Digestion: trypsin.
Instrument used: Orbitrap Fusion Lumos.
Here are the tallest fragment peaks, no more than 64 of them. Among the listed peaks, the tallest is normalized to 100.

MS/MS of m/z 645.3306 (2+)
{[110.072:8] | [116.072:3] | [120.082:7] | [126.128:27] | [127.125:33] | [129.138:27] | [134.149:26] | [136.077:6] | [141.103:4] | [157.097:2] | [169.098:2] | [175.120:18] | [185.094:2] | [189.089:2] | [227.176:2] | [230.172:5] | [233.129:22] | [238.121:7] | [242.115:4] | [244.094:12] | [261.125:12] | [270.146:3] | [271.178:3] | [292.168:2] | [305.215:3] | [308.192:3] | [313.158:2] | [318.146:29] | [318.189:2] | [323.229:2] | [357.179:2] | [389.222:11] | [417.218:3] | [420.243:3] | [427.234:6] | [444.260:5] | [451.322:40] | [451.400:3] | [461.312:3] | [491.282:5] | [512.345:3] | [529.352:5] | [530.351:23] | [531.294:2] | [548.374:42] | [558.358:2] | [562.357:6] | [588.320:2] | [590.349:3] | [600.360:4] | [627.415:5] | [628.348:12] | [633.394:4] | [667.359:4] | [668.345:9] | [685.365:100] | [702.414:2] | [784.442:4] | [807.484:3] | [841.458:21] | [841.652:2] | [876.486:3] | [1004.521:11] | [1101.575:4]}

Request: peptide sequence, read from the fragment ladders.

From precursor m/z 645.3306 and charge 2+, the neutral mass comes to 1288.647 Da.

y ions: C-terminus first, starting mass water plus a proton (19.018):
y1 175.120: +156.102 = R
y? 444.260: +269.140 = a gap of unknown composition
y? 531.294: +87.034 = S
y? 588.320: +57.026 = G
y? 685.365: +97.045 = P
y? 784.442: +99.077 = V
y? 841.458: +57.016 = G
y? 1004.521: +163.063 = Y
y? 1101.575: +97.054 = P
Step from the last y ion to MH+: 188.08 = a gap that could be G + M, or S + T

From these steps alone: {188.08}PYGVPGS{269.140}R.

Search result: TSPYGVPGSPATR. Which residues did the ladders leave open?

- TS: calculated 188.080, observed 188.08
- PAT: calculated 269.138, observed 269.140
Calculated mass 1288.641 Da; observed 1288.647 Da.

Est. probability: 0.99
Annotated peaks:
- 175.120: y1
- 444.260: y4
- 531.294: y5
- 588.320: y6
- 685.365: y7
- 784.442: y8
- 841.458: y9
- 1004.521: y10
- 1101.575: y11
- 189.089: b2
- 427.234: y4-NH3
- 667.359: y7-H2O
- 668.345: y7-NH3
- 242.115: PGS internal
- 270.146: PAT internal
- 318.146: PYG internal
- 357.179: SPAT internal
- 417.218: PYGV internal
- 136.077: imm. Y